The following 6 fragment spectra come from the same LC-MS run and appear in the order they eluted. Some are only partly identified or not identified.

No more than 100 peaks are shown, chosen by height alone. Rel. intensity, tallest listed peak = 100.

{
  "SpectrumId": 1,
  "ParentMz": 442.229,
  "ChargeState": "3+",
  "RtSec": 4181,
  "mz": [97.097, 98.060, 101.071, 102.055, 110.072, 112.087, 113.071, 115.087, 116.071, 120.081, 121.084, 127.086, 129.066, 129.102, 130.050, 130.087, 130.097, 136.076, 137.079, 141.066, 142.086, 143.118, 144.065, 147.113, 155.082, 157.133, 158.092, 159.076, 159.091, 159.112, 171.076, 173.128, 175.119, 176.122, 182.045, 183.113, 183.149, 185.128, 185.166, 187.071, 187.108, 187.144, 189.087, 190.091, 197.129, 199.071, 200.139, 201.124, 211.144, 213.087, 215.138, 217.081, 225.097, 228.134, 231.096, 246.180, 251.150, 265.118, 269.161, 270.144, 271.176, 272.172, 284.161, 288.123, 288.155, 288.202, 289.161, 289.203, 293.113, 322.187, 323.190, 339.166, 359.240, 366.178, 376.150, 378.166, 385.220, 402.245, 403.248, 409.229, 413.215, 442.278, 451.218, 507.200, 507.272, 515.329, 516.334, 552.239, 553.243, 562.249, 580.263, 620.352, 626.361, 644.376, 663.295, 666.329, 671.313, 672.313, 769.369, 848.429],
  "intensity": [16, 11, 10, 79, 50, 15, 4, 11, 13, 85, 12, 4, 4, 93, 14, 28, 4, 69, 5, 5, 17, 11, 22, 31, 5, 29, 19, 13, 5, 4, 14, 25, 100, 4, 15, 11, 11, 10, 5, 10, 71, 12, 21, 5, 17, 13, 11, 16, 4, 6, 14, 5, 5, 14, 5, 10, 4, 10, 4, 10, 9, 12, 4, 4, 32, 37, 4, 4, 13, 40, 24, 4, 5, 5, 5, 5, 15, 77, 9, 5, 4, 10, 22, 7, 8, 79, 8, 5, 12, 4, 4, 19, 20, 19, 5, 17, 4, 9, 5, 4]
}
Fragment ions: 175.119 y1 +R, 288.202 y2 +L, 402.245 y3 +N, 515.329 y4 +L, 644.376 y5 +E, 288.155 b2 +TK[Carboxymethyl], 451.218 b3 +Y, 580.263 b4 +E, 158.092 y1-NH3, 271.176 y2-NH3, 385.220 y3-NH3, 626.361 y5-H2O, 270.144 b2-H2O, 562.249 b4-H2O, 663.295 b5-H2O, 102.055 E immonium, 112.087 R-NH3 immonium, 136.076 Y immonium, 137.079 Y immonium isotope, 176.122 y1 isotope, 289.203 y2 isotope, 403.248 y3 isotope, 516.334 y4 isotope
Match: TK[Carboxymethyl]YETELNLR
Chance of being right: 75%
Alternatives: n/a

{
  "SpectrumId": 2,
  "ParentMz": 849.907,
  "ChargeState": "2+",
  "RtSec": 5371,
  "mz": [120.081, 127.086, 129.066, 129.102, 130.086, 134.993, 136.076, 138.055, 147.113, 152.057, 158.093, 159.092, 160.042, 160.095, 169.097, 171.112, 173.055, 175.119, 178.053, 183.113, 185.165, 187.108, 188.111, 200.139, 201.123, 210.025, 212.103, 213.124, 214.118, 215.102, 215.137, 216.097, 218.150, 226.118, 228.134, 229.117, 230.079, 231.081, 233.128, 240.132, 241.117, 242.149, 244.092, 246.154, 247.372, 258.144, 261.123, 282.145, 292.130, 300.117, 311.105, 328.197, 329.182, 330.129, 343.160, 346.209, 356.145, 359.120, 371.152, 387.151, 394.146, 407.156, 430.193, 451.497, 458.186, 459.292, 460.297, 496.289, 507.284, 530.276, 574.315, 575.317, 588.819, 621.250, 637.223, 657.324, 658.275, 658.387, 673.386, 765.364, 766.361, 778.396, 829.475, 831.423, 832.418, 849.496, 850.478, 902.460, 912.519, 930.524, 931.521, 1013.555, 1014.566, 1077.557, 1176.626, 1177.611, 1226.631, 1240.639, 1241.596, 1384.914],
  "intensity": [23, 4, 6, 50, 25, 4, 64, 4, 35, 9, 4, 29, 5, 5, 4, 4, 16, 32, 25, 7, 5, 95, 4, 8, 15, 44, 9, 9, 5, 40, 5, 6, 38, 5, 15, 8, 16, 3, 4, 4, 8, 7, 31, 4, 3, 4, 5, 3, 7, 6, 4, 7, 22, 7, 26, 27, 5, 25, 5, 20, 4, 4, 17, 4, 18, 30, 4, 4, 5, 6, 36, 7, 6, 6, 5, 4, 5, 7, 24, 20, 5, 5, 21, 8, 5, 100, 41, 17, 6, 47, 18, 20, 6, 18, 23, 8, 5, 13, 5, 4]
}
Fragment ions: 147.113 y1 +K, 218.150 y2 +A, 930.524 y8, 1077.557 y9 +M[Oxidation], 215.102 b2 +DV, 330.129 b3 +D, 387.151 b4 +G, 458.186 b5 +A, 621.250 b6 +Y, 129.102 y1-H2O, 130.086 y1-NH3, 200.139 y2-H2O, 201.123 y2-NH3, 329.182 y3-H2O, 912.519 y8-H2O, 1013.555 y9-CH4SO, 530.276 y9-H2O 2+, 1176.626 y10-CH4SO, 187.108 a2, 430.193 a5, 244.092 internal DGA, 292.130 internal GAY, 343.160 internal VDGA, 407.156 internal DGAY, 136.076 Y immonium, 188.111 a2 isotope, 931.521 y8 isotope, 1014.566 y9-CH4SO isotope
Match: DVDGAYM[Oxidation]NKVELEAK as its M+1 isotope
Chance of being right: 99%
Alternatives: n/a
Monoisotopic mass: 1696.7978 Da

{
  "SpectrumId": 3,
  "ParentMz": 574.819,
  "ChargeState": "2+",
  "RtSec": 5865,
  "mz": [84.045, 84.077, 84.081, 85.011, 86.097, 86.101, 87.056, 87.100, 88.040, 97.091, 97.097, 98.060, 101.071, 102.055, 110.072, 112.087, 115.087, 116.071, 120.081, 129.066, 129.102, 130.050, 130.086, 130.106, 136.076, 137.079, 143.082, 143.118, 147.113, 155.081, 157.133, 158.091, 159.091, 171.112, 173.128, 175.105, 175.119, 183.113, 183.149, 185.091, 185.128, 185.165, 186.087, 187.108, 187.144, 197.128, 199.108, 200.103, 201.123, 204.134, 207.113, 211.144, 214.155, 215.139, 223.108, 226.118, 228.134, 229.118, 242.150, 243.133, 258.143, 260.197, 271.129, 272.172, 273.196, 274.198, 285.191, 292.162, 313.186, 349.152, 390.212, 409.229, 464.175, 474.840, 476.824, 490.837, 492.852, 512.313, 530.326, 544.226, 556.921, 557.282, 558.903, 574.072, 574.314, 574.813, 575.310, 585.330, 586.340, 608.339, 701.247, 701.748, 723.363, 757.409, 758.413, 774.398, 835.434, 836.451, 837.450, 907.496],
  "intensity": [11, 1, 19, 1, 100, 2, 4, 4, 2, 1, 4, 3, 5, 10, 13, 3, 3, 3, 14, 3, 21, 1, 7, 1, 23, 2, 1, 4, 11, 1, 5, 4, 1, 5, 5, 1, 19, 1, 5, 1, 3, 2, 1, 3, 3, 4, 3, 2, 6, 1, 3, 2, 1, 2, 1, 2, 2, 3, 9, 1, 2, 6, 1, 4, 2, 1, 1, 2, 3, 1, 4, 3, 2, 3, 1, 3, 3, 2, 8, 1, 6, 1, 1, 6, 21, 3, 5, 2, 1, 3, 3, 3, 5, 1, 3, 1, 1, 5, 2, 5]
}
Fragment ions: 147.113 y1 +K, 260.197 y2 +I, 608.339 y5 +SNF, 723.363 y6 +N[Deamidated], 836.451 y7 +L, 907.496 y8 +A, 129.066 b2 +AG, 242.150 b3 +I, 313.186 b4 +A, 129.102 y1-H2O, 130.086 y1-NH3, 101.071 a2, 214.155 a3, 285.191 a4, 349.152 internal SNF, 464.175 internal N[Deamidated]SNF, 84.081 K-NH3 immonium, 86.097 L/I immonium, 87.056 N immonium, 120.081 F immonium, 87.100 L/I immonium isotope, 130.106 y1-H2O isotope, 837.450 y7 isotope
Match: AGIALN[Deamidated]SNFIK
Chance of being right: 95%
Alternatives: n/a
Monoisotopic mass: 1147.6237 Da

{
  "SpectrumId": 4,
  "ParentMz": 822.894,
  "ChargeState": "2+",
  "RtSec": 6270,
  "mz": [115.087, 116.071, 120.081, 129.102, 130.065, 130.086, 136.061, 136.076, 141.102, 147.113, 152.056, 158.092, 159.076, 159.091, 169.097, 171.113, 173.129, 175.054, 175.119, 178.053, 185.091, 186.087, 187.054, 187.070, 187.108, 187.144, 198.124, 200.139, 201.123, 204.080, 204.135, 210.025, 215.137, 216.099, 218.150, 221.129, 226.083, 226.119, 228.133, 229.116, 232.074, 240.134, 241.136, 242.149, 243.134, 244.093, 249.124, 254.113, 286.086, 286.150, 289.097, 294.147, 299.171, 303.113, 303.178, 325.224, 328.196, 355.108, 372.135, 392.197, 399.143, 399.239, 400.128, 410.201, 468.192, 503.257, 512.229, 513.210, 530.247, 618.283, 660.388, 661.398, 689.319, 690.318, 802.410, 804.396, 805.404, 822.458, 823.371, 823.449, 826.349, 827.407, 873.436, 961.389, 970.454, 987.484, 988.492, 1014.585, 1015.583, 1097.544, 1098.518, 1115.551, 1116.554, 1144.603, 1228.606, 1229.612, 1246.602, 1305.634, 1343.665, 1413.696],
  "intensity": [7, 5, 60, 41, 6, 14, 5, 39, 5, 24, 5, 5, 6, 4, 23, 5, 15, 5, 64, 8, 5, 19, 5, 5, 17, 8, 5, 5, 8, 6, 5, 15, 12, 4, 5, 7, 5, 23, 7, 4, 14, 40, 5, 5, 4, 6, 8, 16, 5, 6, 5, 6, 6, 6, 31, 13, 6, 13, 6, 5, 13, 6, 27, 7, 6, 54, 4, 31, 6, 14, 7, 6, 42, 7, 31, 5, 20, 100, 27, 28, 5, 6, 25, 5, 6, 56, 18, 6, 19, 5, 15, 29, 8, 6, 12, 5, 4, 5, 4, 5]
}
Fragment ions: 175.119 y1 +R, 303.178 y2 +Q, 503.257 y4 +AE, 618.283 y5 +D, 689.319 y6 +A, 802.410 y7 +I, 873.436 y8 +A, 987.484 y9 +N, 1115.551 y10 +Q, 1228.606 y11 +L, 1413.696 y13 +AN, 232.074 b2 +QC, 303.113 b3 +A, 530.247 b5 +NL, 158.092 y1-NH3, 286.150 y2-NH3, 970.454 y9-NH3, 1097.544 y10-H2O, 1098.518 y10-NH3, 286.086 b3-NH3, 399.143 b4-H2O, 400.128 b4-NH3, 512.229 b5-H2O, 513.210 b5-NH3, 826.349 b8-NH3, 204.080 a2, 159.076 internal AD-CO, 175.054 internal CA, 186.087 internal AN, 187.070 internal AD, 200.139 internal NL-CO, 228.133 internal NL, 242.149 internal LQ, 289.097 internal CAN, 299.171 internal ANL, 690.318 y6 isotope, 988.492 y9 isotope, 1116.554 y10 isotope, 1229.612 y11 isotope
Match: QCANLQNAIADAEQR
Chance of being right: 99%
Alternatives: n/a
Monoisotopic mass: 1643.7686 Da

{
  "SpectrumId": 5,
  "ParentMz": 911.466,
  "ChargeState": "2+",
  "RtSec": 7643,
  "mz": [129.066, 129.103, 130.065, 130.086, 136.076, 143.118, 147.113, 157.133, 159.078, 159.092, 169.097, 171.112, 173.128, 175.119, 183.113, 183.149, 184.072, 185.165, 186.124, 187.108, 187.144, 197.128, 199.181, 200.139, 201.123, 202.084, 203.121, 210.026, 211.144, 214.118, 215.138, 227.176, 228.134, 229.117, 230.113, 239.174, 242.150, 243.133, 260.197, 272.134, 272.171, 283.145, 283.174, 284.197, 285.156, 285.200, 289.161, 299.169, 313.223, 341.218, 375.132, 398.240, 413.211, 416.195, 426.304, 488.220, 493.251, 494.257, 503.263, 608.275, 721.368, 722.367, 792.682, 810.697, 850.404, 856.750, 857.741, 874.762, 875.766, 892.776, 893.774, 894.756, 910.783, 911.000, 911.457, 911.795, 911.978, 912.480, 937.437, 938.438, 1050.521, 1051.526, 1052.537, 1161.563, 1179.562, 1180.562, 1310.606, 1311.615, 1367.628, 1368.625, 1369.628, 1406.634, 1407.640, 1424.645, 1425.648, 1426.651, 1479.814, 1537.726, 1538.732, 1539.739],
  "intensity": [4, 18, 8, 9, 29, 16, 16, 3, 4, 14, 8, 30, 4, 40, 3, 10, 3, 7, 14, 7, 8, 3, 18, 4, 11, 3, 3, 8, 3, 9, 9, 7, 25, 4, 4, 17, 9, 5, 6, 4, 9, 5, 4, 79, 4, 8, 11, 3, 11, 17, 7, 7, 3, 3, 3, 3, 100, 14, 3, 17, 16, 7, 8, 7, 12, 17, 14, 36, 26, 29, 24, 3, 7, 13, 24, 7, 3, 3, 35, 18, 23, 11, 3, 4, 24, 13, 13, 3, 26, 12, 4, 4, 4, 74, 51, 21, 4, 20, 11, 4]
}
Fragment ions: 175.119 y1 +R, 289.161 y2 +N, 493.251 y4 +GF, 608.275 y5 +D, 721.368 y6 +I, 850.404 y7 +E, 937.437 y8 +S, 1050.521 y9 +L, 1179.562 y10 +E, 1310.606 y11 +M, 1367.628 y12 +G, 1424.645 y13 +G, 1537.726 y14 +I, 171.112 b2 +GL, 284.197 b3 +I, 272.134 y2-NH3, 1161.563 y10-H2O, 1406.634 y13-H2O, 143.118 a2, 173.128 internal LS-CO, 183.113 internal LS-H2O, 199.181 internal LI-CO, 201.123 internal LS, 215.138 internal EL-CO, 227.176 internal LI, 228.134 internal IGG, 229.117 internal ID, 243.133 internal EL, 341.218 internal IIGG, 375.132 internal GGME, 285.200 b3 isotope, 494.257 y4 isotope, 722.367 y6 isotope, 938.438 y8 isotope, 1051.526 y9 isotope, 1052.537 y9 2nd isotope, 1180.562 y10 isotope, 1311.615 y11 isotope, 1368.625 y12 isotope, 1369.628 y12 2nd isotope, 1407.640 y13-H2O isotope, 1425.648 y13 isotope, 1426.651 y13 2nd isotope, 1538.732 y14 isotope, 1539.739 y14 2nd isotope
Match: GLIIGGMELSEIDGFNR as its M+1 isotope
Chance of being right: 99%
Alternatives: n/a
Monoisotopic mass: 1819.9138 Da

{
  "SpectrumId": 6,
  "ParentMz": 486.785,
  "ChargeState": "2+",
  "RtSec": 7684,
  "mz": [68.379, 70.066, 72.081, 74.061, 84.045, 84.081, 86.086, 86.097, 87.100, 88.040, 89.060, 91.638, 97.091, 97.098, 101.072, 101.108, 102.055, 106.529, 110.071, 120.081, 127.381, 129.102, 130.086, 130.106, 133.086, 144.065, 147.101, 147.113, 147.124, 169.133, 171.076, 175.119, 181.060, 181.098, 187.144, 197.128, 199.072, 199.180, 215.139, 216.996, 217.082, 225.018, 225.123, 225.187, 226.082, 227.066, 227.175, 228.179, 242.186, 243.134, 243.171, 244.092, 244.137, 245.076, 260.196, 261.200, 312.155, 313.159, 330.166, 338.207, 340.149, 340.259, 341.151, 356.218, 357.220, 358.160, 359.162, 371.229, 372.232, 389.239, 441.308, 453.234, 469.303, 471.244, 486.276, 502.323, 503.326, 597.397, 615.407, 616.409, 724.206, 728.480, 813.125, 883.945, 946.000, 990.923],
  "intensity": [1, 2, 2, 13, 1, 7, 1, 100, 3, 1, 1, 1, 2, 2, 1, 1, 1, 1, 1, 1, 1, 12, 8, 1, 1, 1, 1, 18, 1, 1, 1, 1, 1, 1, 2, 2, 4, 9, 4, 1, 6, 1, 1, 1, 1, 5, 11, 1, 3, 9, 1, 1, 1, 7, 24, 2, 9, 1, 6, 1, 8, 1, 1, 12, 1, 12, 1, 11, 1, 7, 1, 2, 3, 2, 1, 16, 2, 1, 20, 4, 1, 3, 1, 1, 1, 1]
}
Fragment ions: 147.113 y1 +K, 260.196 y2 +L, 389.239 y3 +E, 502.323 y4 +L, 615.407 y5 +L, 245.076 b2 +[Formyl]-DT, 358.160 b3 +L, 471.244 b4 +L, 129.102 y1-H2O, 130.086 y1-NH3, 242.186 y2-H2O, 243.171 y2-NH3, 371.229 y3-H2O, 597.397 y5-H2O, 227.066 b2-H2O, 340.149 b3-H2O, 453.234 b4-H2O, 217.082 a2, 330.166 a3, 187.144 internal TL-CO, 197.128 internal TL-H2O, 199.180 internal LL-CO, 215.139 internal TL, 225.123 internal LE-H2O, 227.175 internal LL, 243.134 internal LE, 338.207 internal LLE-H2O, 340.259 internal LLL, 356.218 internal LLE, 441.308 internal TLLL, 469.303 internal LLLE, 74.061 T immonium, 84.045 E-H2O immonium, 84.081 K-NH3 immonium, 86.097 L/I immonium, 88.040 D immonium, 101.108 K immonium, 102.055 E immonium, 87.100 L/I immonium isotope, 130.106 y1-H2O isotope, 228.179 internal LL isotope, 244.137 internal LE isotope, 261.200 y2 isotope, 341.151 b3-H2O isotope, 357.220 internal LLE isotope, 359.162 b3 isotope, 372.232 y3-H2O isotope, 503.326 y4 isotope, 616.409 y5 isotope
Match: [Formyl]-DTLLLELK
Chance of being right: 80%
Alternatives: DT[Formyl]LLLELK (confidence 5%)
The fragments leave the site open.

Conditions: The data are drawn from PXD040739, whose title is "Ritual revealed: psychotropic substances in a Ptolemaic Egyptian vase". Conditions of this sample: material: archaeological vase residue (pulverized pottery); extract: SDS digest with trypsin (S-Trap). Digest: trypsin. The fragmentation method was HCD, and the measurements were made on Q Exactive Plus.